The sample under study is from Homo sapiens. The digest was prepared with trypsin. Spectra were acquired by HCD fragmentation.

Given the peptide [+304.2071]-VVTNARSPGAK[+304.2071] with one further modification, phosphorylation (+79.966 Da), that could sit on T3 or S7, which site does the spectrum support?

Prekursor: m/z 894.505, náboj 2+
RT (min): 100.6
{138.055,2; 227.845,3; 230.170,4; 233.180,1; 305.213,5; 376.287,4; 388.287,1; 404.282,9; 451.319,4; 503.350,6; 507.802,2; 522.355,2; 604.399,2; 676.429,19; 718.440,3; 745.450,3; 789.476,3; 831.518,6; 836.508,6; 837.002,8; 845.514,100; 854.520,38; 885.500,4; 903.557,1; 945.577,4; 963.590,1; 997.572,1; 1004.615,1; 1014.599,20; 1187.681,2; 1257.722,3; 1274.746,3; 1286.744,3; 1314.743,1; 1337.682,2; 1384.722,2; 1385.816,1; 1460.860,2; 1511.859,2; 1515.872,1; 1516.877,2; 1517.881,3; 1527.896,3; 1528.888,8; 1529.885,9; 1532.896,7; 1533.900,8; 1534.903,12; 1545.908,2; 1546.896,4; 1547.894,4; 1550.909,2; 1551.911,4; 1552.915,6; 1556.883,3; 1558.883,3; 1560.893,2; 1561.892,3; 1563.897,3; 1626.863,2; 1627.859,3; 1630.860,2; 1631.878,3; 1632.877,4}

The site turns out to be S7: [+304.2071]-VVTNARS[+79.9663]PGAK[+304.2071]. When tested against b4 at 718.440, b5 at 789.476 and b6 at 945.577, the placement at S7 holds and the placement at T3 does not.

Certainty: 99%
Identified fragments:
m/z 305.213: whole tag
m/z 376.287: a1
m/z 404.282: b1
m/z 451.319: y1
m/z 503.350: b2
m/z 507.802: b7-H3PO4(2+)
m/z 522.355: y2
m/z 604.399: b3
m/z 676.429: y4
m/z 718.440: b4
m/z 745.450: y5-H3PO4
m/z 789.476: b5
m/z 845.514: prec-H3PO4(2+)
m/z 885.500: prec-H2O(2+)
m/z 945.577: b6
m/z 1014.599: b7-H3PO4
m/z 1187.681: y9-H3PO4
m/z 1286.744: y10-H3PO4
m/z 1337.682: b10
m/z 1384.722: y10